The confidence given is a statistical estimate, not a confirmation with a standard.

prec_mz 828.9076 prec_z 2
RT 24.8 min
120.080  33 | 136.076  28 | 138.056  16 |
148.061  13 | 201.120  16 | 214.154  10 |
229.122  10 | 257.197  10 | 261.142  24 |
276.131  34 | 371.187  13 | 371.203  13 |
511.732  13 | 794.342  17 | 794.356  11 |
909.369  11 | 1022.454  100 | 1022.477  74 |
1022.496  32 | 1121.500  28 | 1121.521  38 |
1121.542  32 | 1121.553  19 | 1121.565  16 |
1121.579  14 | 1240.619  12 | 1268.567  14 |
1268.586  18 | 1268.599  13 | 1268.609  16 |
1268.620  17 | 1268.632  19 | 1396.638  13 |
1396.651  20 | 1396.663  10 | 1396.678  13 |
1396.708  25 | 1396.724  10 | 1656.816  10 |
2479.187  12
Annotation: {"120.080": "immonium F", "136.076": "immonium Y", "148.061": "y1+", "201.120": "a2+", "229.122": "b2+", "261.142": "y2+", "371.187": "y3-H2O+", "511.732": "b9++", "1022.454": "b9+", "1121.521": "b10+", "1268.586": "b11+", "1396.651": "b12+"}
Peptide: LDANRSSYDVFQLE [fairly confident]
PTMs: none | Molecular formula: C72H109N19O26 | Theoretical neutral mass: 1655.7791 Da | Precursor mass error: +13.0 ppm | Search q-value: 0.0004 | Protein match: Fascin (FSCN1, Q16658) | Protein positions: 404-417 | Organism: Homo sapiens | Measured neutral mass: 1655.801 Da

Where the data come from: Sample origin: Homo sapiens. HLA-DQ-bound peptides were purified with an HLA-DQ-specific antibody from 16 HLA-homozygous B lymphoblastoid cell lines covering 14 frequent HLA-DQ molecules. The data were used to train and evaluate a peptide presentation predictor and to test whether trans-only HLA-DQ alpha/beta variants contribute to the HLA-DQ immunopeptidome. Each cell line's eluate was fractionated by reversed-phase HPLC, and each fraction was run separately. Sample conditions: run type: fraction series; strain: IHW09060; material: HLA-homozygous B lymphoblastoid cells; medium: RPMI with 15% fetal bovine serum and sodium pyruvate; extract: HLA-DQ-bound peptides (SPVL3 antibody affinity eluate); fraction: RP-HPLC fraction 23. Which protease was used? None; the peptides were measured undigested. The peptides were measured on TripleTOF 5600.